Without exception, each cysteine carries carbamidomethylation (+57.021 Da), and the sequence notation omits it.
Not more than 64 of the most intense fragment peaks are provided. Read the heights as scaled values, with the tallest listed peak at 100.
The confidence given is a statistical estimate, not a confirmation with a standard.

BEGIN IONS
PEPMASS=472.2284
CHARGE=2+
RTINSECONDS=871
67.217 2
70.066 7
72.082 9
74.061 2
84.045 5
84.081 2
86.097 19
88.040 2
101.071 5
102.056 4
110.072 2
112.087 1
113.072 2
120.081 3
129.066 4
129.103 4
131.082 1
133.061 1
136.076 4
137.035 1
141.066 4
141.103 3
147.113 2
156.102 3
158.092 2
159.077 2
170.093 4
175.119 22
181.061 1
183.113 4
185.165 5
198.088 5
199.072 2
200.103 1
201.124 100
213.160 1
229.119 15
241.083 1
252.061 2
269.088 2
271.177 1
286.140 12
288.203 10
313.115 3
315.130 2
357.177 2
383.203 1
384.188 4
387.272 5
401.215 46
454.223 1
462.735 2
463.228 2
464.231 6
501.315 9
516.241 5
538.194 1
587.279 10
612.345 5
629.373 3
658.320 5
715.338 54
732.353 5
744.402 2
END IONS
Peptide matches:
#1 DIGAADPER (firm)
Chemical formula: C38H62N12O16
Matched intensity: 72%
Bonds covered: 6 of 8
Observed mass: 942.442 Da
Order not fixed by the main ion series: D1-I2, P7-E8
Interpreted peaks:
m/z 70.066: imm P
m/z 84.045: imm E-18
m/z 86.097: imm L/I
m/z 88.040: a1
m/z 101.071: int. GA-28
m/z 102.056: imm E
m/z 112.087: imm R-17
m/z 129.066: int. GA
m/z 158.092: y1-17
m/z 175.119: y1
m/z 200.103: int. GAA
m/z 201.124: a2
m/z 229.119: b2
m/z 286.140: b3
m/z 315.130: int. GAAD
m/z 357.177: b4
m/z 383.203: y3-18
m/z 384.188: y3-17
m/z 401.215: y3
m/z 463.228: parent-18(2+)
m/z 516.241: y4
m/z 587.279: y5
m/z 658.320: y6
m/z 715.338: y7

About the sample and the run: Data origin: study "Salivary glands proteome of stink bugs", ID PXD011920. The sample: material: salivary glands (mature females); extract: soluble protein, trypsin digest. Cleavage enzyme: trypsin. Tandem mass spectra were obtained on Q Exactive Plus.